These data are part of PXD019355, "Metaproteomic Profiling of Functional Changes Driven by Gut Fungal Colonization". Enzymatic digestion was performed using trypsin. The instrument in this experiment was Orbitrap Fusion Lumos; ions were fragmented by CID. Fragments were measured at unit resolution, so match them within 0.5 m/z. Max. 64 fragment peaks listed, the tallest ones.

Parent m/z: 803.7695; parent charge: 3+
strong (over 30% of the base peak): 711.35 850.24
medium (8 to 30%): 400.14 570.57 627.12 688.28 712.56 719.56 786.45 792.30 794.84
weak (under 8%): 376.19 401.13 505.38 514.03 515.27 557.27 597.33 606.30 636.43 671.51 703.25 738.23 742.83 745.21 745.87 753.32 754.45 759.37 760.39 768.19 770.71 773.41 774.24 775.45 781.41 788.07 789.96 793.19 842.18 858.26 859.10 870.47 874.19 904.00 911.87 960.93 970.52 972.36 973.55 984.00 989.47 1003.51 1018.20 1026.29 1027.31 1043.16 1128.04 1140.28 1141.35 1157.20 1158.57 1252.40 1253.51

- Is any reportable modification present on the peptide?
  Yes, this peptide carries a TMT 6/10/11-plex tag on the N-terminus.

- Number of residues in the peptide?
  Its length is 19 residues.

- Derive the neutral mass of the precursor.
  2408.287 Da, where the mass equals 3 times (m/z − 1.00728).

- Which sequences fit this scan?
  * [TMT6plex]-VTEELPQLINANFPVDPQR (prob. 99%)

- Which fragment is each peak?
  b13 2+	850.24
y6	711.35
b11 2+	719.56
y3	400.14
b4	688.28
y7	858.26
y8	972.36
y4	515.27
y7 iso1	859.10
y3 iso1	401.13

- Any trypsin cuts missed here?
  No missed cleavages.